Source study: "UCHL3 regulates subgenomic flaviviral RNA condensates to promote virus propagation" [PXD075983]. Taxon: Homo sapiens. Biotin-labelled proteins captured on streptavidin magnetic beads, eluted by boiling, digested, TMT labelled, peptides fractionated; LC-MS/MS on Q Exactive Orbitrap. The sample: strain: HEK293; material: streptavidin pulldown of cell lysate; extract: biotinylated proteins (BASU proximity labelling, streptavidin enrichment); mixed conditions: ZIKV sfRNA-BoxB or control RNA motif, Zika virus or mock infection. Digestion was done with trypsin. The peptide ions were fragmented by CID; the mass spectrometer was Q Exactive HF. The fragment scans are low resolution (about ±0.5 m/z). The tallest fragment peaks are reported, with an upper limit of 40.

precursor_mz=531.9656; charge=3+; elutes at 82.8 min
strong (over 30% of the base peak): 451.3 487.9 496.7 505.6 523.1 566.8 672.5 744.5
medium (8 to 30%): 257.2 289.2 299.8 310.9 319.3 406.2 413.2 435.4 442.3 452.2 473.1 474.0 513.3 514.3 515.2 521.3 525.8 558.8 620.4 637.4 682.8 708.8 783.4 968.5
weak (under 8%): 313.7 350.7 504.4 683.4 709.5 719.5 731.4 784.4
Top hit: [+304.2071]-HALGQYVQAFR (prob. 99%)
Modifications: a TMTpro tag on the N-terminus
Mass error: +0.1 ppm
Explained intensity: 22%
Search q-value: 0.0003
Precursor neutral mass: 1592.875 Da
Fragment ions: 257.2 b2++ | 310.9 y5++ | 313.7 b3++ | 406.2 b5++ | 442.3 b1 | 487.9 b6++ | 504.4 y4-NH3 | 513.3 b2 | 521.3 y4 | 620.4 y5 | 683.4 b4 | 783.4 y6 | 784.4 y6 M+1 | 968.5 y8